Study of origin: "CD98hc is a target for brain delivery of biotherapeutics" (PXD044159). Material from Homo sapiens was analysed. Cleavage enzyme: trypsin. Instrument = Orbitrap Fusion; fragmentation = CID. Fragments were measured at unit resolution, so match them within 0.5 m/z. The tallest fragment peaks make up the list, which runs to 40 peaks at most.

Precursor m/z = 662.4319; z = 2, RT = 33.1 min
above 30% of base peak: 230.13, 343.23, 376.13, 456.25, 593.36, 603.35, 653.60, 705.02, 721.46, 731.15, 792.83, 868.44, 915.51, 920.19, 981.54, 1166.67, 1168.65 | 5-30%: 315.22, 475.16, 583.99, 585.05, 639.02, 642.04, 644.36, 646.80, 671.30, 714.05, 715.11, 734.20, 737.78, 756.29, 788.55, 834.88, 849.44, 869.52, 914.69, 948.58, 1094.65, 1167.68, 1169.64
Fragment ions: 376.13 -> y1, 475.16 -> y2, 603.35 -> y3, 868.44 -> y5, 981.54 -> y6, 343.23 -> b1, 456.25 -> b2, 593.36 -> b3, 721.46 -> b4, 849.44 -> b5, 948.58 -> b6, 315.22 -> a1, 653.60 -> prec-H2O^2+, 869.52 -> y5 13C
Top hit: (tmt)-ILHQQVK(tmt)
Est. probability: 0.99
Formula: C55[13C]8H108N14[15N]2O14 | Error: +4.0 ppm | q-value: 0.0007 | Species: Homo sapiens | Order not shown by the fragments: none